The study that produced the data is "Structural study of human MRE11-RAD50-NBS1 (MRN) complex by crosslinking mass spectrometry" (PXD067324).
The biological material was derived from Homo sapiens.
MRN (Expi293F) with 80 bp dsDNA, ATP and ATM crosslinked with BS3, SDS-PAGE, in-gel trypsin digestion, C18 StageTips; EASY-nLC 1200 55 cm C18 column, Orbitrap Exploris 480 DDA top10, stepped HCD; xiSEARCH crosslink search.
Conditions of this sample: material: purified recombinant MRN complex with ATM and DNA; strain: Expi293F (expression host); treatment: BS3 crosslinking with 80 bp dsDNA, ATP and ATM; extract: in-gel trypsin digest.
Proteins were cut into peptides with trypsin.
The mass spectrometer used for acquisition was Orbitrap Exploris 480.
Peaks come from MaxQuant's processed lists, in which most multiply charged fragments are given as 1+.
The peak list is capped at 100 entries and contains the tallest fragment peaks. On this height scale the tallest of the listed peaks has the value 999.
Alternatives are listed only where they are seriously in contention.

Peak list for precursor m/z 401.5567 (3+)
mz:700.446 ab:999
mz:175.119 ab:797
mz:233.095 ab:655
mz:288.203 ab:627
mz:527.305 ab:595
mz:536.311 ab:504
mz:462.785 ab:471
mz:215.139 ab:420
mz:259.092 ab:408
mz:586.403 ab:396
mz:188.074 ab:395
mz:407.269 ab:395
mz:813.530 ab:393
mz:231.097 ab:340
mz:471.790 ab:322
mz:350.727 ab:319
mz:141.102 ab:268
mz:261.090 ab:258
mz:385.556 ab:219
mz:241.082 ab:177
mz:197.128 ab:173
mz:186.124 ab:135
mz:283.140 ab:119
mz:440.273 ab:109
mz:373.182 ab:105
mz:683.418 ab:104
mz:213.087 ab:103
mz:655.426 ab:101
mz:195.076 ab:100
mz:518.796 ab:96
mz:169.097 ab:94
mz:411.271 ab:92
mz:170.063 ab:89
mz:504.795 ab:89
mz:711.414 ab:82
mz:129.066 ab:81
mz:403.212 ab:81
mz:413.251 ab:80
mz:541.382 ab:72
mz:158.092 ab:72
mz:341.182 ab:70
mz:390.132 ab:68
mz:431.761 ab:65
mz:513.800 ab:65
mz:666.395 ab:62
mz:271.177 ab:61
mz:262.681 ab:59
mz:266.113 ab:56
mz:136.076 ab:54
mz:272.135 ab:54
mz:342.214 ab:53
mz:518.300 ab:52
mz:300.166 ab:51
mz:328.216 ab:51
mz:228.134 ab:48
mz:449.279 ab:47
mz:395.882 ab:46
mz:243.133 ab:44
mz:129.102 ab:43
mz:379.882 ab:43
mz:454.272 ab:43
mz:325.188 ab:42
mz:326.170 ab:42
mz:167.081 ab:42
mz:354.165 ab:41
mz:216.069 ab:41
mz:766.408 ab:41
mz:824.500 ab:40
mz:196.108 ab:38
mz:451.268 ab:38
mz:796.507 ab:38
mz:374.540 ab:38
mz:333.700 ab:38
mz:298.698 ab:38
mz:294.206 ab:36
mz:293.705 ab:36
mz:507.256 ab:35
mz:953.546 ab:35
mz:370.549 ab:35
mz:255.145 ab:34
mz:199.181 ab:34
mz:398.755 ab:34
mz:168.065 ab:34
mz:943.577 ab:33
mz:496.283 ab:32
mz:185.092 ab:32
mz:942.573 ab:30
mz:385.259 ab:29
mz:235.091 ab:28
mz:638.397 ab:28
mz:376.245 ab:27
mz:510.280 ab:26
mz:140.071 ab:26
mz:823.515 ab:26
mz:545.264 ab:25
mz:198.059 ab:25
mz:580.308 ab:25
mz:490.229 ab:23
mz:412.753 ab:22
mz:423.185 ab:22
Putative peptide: MEEINK(cam)IIR
Confidence: 0.70
Precursor neutral mass: 1201.648 Da
Peak assignments:
175.119: y1
288.203: y2
586.403: y4
293.705: y4^2+
700.446: y5
350.727: y5^2+
813.530: y6
407.269: y6^2+
942.573: y7
471.790: y7^2+
536.311: y8^2+
261.090: b2
390.132: b3
158.092: y1-NH3
271.177: y2-NH3
683.418: y5-NH3
342.214: y5-NH3^2+
796.507: y6-NH3
398.755: y6-NH3^2+
462.785: y7-H2O^2+
527.305: y8-H2O^2+
233.095: a2
395.882: precursor-NH3^3+
215.139: internal-EI-CO
228.134: internal-IN
231.097: internal-EE-CO
241.082: internal-EE-H2O
243.133: internal-EI
259.092: internal-EE
300.166: internal-NK(cam)
413.251: internal-INK(cam)
943.577: y7 isotope